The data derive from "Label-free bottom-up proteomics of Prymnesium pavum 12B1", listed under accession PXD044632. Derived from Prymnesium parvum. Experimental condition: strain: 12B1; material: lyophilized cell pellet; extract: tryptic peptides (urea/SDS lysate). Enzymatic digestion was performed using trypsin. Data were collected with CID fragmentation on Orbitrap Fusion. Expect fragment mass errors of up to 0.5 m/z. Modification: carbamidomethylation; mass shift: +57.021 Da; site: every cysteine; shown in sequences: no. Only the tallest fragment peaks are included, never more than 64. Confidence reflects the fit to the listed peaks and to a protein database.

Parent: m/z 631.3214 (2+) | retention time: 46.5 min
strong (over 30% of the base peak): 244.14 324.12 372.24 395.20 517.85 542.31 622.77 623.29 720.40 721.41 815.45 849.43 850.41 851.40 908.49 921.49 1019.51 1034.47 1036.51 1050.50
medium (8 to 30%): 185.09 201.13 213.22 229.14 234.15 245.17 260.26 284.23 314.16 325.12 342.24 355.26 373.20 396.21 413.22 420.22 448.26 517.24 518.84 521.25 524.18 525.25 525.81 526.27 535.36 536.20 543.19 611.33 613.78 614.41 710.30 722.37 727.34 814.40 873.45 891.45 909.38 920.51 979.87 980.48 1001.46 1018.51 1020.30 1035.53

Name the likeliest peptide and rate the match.
EVLAEGQYQPK
Assignment confidence: 99%

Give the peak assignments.
y2 +PK 244.14
y3 +Q 372.24
y4 +Y 535.36
y6 +GQ 720.40
y7 +E 849.43
y8 +A 920.51
b2 +EV 229.14
b3 +L 342.24
b4 +A 413.22
b5 +E 542.31
b7 +GQ 727.34
b9 +YQ 1018.51
y3-NH3 355.26
b3-H2O 324.12
b4-H2O 395.20
b7-NH3 710.30
b8-NH3 873.45
b9-NH3 1001.46
a2 201.13
a3 314.16
y9²⁺ or y4-H2O 517.24
p-NH3²⁺ 623.29
b4-H2O iso1 396.21